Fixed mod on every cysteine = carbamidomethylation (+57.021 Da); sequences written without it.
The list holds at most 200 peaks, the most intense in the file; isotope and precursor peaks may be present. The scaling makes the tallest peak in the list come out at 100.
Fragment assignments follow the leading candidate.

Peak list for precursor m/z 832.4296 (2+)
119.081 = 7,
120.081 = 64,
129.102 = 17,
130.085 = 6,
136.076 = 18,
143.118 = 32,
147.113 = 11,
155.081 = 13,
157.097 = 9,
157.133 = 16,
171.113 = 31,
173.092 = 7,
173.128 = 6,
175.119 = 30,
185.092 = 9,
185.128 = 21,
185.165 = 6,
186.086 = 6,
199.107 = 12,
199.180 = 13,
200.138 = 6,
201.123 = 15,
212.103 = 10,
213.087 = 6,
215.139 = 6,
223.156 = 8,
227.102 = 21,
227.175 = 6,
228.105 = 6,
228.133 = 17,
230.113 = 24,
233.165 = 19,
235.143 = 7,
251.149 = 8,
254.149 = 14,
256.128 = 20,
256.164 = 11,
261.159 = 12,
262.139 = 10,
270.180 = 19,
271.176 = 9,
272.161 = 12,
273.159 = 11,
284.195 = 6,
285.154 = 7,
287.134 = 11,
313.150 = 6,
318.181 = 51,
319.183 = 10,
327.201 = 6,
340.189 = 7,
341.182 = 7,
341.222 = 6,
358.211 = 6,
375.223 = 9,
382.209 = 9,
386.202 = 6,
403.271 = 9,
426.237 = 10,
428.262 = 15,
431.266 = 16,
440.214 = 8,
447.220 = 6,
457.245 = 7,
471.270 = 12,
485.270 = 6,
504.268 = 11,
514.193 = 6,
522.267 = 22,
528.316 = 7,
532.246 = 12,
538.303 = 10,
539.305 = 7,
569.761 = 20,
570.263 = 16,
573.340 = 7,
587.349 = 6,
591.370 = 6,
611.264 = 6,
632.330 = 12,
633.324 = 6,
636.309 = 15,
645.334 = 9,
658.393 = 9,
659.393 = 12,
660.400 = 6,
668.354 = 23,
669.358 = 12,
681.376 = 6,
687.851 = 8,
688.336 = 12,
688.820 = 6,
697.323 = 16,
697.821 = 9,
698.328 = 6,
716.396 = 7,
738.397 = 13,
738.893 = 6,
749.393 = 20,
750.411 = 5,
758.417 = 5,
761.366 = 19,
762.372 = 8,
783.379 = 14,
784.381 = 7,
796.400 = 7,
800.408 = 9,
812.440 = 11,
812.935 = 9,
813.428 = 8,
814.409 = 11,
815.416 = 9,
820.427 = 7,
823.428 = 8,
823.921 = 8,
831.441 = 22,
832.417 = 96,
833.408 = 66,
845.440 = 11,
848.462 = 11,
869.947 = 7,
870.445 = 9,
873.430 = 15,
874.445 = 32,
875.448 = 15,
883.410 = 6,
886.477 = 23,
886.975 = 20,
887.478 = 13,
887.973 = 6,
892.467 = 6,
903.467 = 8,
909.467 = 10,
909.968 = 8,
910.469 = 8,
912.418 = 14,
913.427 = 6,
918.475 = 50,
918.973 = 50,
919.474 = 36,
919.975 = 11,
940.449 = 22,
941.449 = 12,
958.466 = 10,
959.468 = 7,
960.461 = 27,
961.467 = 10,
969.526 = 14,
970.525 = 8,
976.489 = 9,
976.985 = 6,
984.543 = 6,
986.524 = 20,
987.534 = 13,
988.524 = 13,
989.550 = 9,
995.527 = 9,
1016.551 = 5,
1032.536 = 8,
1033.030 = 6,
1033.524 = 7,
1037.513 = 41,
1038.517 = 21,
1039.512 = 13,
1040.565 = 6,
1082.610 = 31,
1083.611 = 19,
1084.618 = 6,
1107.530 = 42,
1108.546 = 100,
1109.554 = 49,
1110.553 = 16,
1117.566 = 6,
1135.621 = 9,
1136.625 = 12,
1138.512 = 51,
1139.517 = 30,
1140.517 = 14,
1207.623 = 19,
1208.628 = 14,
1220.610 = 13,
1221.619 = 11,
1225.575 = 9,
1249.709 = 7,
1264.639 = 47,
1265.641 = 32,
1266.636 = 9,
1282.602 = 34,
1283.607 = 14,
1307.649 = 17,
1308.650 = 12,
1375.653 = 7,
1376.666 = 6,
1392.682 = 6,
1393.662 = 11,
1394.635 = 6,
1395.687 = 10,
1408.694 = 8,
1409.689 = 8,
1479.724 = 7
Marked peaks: y1 147.113; y2 262.139; y3 375.223; y4 504.268; y5 632.330; y6 761.366; y7 874.445; y8 1037.513; y9 1108.546; y10 1207.623; y11 1264.639; y12 1392.682; b2 171.113; b3 272.161; b5 457.245; b10 1032.536; y1-H2O 129.102; y1-NH3 130.085; y12-H2O++ 687.851; y12-NH3++ 688.336; b3-H2O 254.149; b4-H2O 382.209; b5-NH3 440.214; b6-H2O 538.303; a2 143.118; parent-H2O++ 823.428; GVA internal 228.133; QGV internal 285.154; TQG internal 287.134; TQGV internal 386.202; Y immonium 136.076; b6-H2O 13C 539.305; y6 13C 762.372; y7 13C 875.448; y8 13C 1038.517; y8 13C2 1039.512; y9 13C 1109.554; y10 13C 1208.628; y11 13C 1265.641; y11 13C2 1266.636
Peptide call: GLTQGVAYLEQEIDK [0.99]
PTMs: none; Chemical formula: C73H118N18O26; Calculated mass: 1662.8465 Da; Precursor error: -1.1 ppm; Share of listed intensity explained: 25%; Bonds covered: 13 of 14; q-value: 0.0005
Further peaks fit a co-eluting peptide: VGLLGDDFVLNPSYR (2+), giving b2 157.097; y1 175.119; b3 270.180; y4 522.267; y5 636.309; y6 749.393; y7 848.462; y8 995.527; y9 1110.553; y10 1225.575; y11 1282.602; y12 1395.687

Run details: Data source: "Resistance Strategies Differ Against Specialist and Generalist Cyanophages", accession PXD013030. The sample: organism: Synechococcus; treatment: uninfected. Enzyme used for proteolysis: trypsin. MS/MS on Q Exactive, fragmentation by HCD.